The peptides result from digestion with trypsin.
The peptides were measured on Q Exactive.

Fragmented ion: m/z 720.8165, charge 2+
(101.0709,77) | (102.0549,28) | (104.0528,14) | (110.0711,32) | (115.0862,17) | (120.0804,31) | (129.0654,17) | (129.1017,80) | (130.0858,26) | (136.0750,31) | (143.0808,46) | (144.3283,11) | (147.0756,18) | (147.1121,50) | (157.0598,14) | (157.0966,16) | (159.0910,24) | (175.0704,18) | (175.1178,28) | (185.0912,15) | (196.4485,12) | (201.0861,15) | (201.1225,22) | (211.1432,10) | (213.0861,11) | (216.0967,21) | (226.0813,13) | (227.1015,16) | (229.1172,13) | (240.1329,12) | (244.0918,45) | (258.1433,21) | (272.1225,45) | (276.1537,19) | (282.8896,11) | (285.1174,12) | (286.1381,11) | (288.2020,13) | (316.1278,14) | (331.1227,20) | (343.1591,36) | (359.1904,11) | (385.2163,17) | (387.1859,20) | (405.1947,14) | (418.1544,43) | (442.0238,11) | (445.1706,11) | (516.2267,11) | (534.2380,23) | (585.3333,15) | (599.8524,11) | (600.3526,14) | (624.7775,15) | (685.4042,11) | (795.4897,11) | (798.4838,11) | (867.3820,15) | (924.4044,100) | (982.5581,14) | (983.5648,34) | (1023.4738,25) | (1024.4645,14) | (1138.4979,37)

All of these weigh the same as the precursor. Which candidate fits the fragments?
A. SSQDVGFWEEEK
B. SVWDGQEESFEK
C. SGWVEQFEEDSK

It's A: SSQDVGFWEEEK. Count the b and y ions that match: 10 for A, 2 for B and 1 for C.

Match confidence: almost certain, 99%
Annotated peaks: y1 at 147.1121 | y2 at 276.1537 | y3 at 405.1947 | y4 at 534.2380 | y6 at 867.3820 | y7 at 924.4044 | y8 at 1023.4738 | y9 at 1138.4979 | b2 at 175.0704 | b4 at 418.1544 | y1-H2O at 129.1017 | y1-NH3 at 130.0858 | y2-H2O at 258.1433 | y3-H2O at 387.1859 | y4-H2O at 516.2267 | y10-H2O^2 at 624.7775 | b2-H2O at 157.0598 | b3-H2O at 285.1174 | a2 at 147.0756 | internal DVG at 272.1225 | internal SQD at 331.1227 | internal QDV at 343.1591 | internal WEE at 445.1706 | Imm-Q at 101.0709 | Imm-E at 102.0549 | Imm-F at 120.0804 | Imm-W at 159.0910